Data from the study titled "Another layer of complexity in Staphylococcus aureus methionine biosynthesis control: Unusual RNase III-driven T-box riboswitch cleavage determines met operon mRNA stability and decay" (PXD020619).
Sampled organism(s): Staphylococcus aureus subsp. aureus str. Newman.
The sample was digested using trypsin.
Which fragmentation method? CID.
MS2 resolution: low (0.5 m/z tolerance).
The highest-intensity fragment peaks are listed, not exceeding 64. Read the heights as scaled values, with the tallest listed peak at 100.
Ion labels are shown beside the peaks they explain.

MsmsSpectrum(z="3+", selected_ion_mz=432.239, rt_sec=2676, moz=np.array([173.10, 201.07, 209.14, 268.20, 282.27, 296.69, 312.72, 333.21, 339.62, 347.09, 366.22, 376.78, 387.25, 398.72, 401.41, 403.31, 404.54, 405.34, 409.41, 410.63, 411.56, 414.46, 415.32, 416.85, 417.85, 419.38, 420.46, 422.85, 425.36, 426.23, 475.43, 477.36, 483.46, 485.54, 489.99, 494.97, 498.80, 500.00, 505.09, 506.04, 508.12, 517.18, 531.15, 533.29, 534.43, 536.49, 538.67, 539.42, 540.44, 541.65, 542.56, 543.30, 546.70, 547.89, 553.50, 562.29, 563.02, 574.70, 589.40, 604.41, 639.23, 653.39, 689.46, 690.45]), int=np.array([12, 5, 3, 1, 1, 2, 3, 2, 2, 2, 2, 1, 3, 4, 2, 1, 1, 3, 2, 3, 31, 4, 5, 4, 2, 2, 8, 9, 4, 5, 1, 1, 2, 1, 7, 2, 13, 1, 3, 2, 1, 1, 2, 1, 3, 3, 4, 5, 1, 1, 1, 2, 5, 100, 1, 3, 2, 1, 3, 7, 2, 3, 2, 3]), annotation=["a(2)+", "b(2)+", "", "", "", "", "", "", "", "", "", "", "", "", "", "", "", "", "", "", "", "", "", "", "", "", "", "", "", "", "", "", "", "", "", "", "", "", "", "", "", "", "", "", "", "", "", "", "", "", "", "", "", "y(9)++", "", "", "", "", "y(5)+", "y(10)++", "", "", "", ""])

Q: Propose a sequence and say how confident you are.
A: SLDKVYNQTVK
Conf.: 99%
Alternatives: none

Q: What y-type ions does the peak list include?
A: y5, y9 and y10.

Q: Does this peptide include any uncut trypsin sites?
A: Missed after K4; count 1.

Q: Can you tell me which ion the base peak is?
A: What appears at m/z 547.89 is y(9)++, namely the last 9 residues (DKVYNQTVK), charge 2+.

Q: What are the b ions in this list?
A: b2.